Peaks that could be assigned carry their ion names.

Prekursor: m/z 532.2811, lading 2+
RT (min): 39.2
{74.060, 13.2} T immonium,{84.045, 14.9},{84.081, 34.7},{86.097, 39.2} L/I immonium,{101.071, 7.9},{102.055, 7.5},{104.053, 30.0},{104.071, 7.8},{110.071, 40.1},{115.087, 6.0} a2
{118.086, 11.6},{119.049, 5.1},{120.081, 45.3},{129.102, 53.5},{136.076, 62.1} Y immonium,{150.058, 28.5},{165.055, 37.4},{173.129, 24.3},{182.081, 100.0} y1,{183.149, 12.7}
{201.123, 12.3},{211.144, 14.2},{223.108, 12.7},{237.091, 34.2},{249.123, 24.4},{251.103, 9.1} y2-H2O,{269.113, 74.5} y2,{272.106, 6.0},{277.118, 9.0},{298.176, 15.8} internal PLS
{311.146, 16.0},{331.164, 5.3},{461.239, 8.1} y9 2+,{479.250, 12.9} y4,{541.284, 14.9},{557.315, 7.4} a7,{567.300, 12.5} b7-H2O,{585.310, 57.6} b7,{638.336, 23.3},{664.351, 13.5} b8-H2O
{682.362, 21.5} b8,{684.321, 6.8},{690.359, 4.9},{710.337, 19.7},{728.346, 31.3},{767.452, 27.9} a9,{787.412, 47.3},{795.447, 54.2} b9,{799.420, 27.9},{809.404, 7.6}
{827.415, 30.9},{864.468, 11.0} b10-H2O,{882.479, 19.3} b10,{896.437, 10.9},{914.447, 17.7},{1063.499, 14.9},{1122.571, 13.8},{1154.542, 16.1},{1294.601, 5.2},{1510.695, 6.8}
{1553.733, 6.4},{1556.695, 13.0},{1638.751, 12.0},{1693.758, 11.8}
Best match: AARGGATPLSY [almost certain]
Modifications: none
Formula: C46H74N14O15
Theoretical neutral mass: 1062.5458 Da
Mass error: +1.7 ppm
Explained intensity: 40%
Cleavages seen: 5 of 10
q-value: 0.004
Taxon: Homo sapiens
Observed mass: 1062.548 Da

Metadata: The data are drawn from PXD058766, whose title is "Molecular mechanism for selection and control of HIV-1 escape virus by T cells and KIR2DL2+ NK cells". Organisms in this study: Homo sapiens and Human immunodeficiency virus 1. Sample conditions: strain: CD4.221-C*12:02; material: B lymphoblastoid cells; treatment: HIV-1 NL4-3 PolV472A infection; genotype: virus Pol V472A mutant; time: 3 days post infection; extract: HLA class I peptides (W6/32 immunoprecipitation); fraction: odd fraction pool. Prep note: protease digestion skipped. Analysis was carried out on Q Exactive HF.